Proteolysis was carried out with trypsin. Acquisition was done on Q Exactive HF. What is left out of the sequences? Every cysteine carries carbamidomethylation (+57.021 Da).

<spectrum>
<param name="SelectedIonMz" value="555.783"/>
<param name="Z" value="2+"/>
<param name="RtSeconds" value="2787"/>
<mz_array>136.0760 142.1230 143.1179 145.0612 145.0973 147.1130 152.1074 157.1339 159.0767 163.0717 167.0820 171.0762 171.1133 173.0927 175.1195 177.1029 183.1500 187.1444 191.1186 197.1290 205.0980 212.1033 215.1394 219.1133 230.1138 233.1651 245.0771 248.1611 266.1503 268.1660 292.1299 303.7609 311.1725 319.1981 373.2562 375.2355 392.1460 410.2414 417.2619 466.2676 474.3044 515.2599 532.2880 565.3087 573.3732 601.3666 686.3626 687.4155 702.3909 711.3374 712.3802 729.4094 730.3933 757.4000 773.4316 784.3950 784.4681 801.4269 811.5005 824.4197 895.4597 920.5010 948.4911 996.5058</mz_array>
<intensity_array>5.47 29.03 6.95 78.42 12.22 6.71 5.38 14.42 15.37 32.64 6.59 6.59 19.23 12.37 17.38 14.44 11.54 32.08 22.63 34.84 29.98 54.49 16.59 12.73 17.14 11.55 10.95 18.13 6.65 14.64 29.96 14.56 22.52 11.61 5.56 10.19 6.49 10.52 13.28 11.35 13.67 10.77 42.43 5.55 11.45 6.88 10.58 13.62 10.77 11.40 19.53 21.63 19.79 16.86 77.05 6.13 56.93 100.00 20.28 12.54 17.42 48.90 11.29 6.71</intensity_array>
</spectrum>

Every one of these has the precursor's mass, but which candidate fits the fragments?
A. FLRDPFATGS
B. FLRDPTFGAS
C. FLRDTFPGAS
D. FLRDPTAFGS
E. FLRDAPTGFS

D, sequence FLRDPTAFGS.

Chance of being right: 0.99
Identified fragments: 145.06 (y2-H2O); 163.07 (y2); 233.17 (a2); 292.13 (y3-H2O); 417.26 (b3); 515.26 (b4-NH3); 532.29 (b4); 702.39 (a6); 712.38 (b6-H2O); 730.39 (b6); 773.43 (a7); 784.40 (b7-NH3); 801.43 (b7); 920.50 (a8); 948.49 (b8)